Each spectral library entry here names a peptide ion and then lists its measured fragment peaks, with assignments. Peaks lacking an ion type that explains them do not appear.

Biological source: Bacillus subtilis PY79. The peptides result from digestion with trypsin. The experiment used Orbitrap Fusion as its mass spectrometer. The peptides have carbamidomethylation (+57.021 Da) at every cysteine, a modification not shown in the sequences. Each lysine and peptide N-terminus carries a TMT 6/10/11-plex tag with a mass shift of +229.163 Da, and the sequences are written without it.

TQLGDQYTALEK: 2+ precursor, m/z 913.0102
```
230.1709[10000] "whole tag"
744.4119[9519] "b5"
459.2783[6788] "b2"
376.2771[5519] "y1"
872.4703[4532] "b6"
331.2191[3581] "b1"
505.3204[3373] "y2"
618.4048[2957] "y3"
689.4421[2945] "y4"
790.4905[2839] "y5"
1035.5341[2570] "b7"
572.3630[2538] "b3"
1207.6187[2506] "b9"
1081.6115[2483] "y7"
1136.5822[2306] "b8"
1253.6625[2150] "y9"
953.5541[2081] "y6"
544.3679[1654] "a3"
431.2831[1605] "a2"
1007.5394[1498] "a7"
303.2241[1410] "a1"
629.3846[1298] "b4"
1320.7034[1242] "b10"
1064.5868[1224] "y7-NH3"
1118.5715[1187] "b8-H2O"
1189.6051[1063] "b9-H2O"
1366.7456[984] "y10"
441.2674[963] "b2-H2O"
844.4760[843] "a6"
1449.7487[743] "b11"
1179.6223[539] "y8-NH3"
1108.5878[487] "a8"
487.3093[447] "y2-H2O"
136.0761[446] "imm Y"
414.1997[408] "internal-QLGD"
1063.5992[390] "y7-H2O"
1196.6385[388] "y8"
1494.7983[356] "y11"
1477.7747[351] "y11-NH3"
```
Estimated probability: 99%

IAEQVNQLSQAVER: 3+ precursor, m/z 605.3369
```
671.3950[10000] "b4"
689.3601[7114] "y6"
543.3362[5547] "b3"
230.1709[3745] "whole tag"
802.4448[3496] "y7"
770.4639[2903] "b5"
414.2929[2717] "b2"
175.1194[2026] "y1"
1044.5460[1860] "y9"
343.2555[1785] "b1"
643.4001[1709] "a4"
1012.5663[1555] "b7"
884.5065[1539] "b6"
930.5026[1515] "y8"
474.2687[1393] "y4"
287.1360[1290] "y2-NH3"
913.4775[1063] "y8-NH3"
602.3280[1055] "y5"
101.0713[752] "imm Q"
315.2605[709] "a1"
403.2314[687] "y3"
742.4687[656] "a5"
515.3406[643] "a3"
585.3017[606] "y5-NH3"
216.0986[598] "internal-SQ"
243.1096[587] "internal-NQ"
1027.5219[587] "y9-NH3"
304.1627[557] "y2"
386.2049[484] "y3-NH3"
653.3847[483] "b4-H2O"
995.5396[339] "b7-NH3"
784.4342[329] "y7-H2O"
457.2435[310] "y4-NH3"
102.0553[295] "imm E"
214.1193[288] "internal-VN"
753.4371[280] "b5-NH3"
```
Estimated probability: 99%

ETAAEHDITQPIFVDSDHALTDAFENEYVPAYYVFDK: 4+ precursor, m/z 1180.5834
```
983.4646[10000] "b7"
376.2767[3528] "y1"
1231.6580[3264] "y8"
731.3790[3042] "b5"
638.3729[2749] "y3"
1096.5459[2556] "b8"
1325.6571[2234] "b10"
230.1708[2168] "whole tag"
868.4379[2113] "b6"
737.4417[1539] "y4"
900.5050[1429] "y5"
602.3362[1283] "b4"
110.0713[1193] "imm H"
1198.5938[1139] "y18-NH3(2+)"
491.3038[1111] "y2"
169.0976[1104] "internal-PA"
136.0760[1102] "imm Y"
332.1615[1076] "internal-PAY"
1063.5670[841] "y6"
531.3001[651] "b3"
1197.5941[588] "b9"
120.0808[587] "imm F"
495.2238[534] "internal-EHDI"
253.0936[515] "internal-HD"
141.1026[453] "internal-PA-CO"
244.0936[327] "internal-EN"
183.1497[312] "internal-PI-CO"
768.4025[310] "b12(2+)"
599.3052[306] "b9(2+)"
327.1344[292] "internal-YY"
594.2946[282] "internal-PAYYV"
299.1397[278] "internal-YY-CO"
654.3283[271] "b10-H2O(2+)"
460.2606[271] "b2"
483.2309[266] "b7-H2O(2+)"
1134.6046[264] "y7"
1307.6482[255] "b10-H2O"
211.1453[227] "internal-PI"
703.3888[224] "a5"
```
Estimated probability: 90%

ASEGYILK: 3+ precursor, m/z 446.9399
```
376.2766[10000] "y1"
574.3052[9337] "b4"
489.3613[7845] "y2"
230.1705[7460] "whole tag"
709.3745[6550] "a5"
737.3696[4288] "b5"
136.0758[4099] "imm Y"
517.2837[2953] "b3"
388.2405[1179] "b2"
301.2080[1065] "b1"
602.4462[948] "y3"
489.2898[804] "a3"
546.3102[736] "a4"
273.2130[541] "a1"
850.4540[316] "b6"
```
Estimated probability: 99%